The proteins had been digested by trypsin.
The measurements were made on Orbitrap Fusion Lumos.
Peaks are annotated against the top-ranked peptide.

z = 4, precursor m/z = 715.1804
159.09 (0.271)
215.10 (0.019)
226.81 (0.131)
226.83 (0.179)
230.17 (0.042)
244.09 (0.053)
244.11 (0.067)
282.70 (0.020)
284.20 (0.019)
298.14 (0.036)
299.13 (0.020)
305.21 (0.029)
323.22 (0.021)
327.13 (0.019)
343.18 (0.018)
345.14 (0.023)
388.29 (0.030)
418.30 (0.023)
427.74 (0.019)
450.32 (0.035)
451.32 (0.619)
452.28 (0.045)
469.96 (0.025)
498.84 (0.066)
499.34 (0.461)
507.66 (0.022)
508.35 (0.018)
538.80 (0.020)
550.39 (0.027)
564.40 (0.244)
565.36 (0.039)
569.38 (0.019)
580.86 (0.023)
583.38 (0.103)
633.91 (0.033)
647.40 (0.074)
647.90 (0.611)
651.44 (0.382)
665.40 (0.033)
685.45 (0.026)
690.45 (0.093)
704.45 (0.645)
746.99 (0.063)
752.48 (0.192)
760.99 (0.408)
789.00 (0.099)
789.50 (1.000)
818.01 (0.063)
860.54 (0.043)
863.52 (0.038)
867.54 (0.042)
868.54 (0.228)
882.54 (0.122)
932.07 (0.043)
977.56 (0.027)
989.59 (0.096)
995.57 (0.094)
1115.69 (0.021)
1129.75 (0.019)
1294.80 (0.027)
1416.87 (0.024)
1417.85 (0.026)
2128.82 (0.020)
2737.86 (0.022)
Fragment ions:
159.09: imm(W)
215.10: internal VD
244.09: internal DQ
244.11: internal GW
282.70: y2++
284.20: internal LLG
298.14: internal PAE
305.21: tag ion
327.13: internal DQT-H2O
345.14: internal DQT
451.32: y1
452.28: b1
499.34: b3++
564.40: y2
565.36: b2
583.38: b5++
647.90: b6++
651.44: y3
704.45: b7++
752.48: y4
760.99: b8++
789.50: b9++
863.52: y5-NH3
882.54: b10++
932.07: b11++
977.56: y6-H2O
989.59: b12++
995.57: y6
1294.80: b6
Candidate peptides:
#1 (tmtpro)-FIK(tmtpro)PAELLGWVDQTSLK(tmtpro) [99%]
PTMs: a TMTpro tag on the N-terminus, a TMTpro tag on K3 and a TMTpro tag on K17
Precursor mass error: -0.3 ppm
Bond coverage: 15 of 16
Stretches of unproven order: P4-A5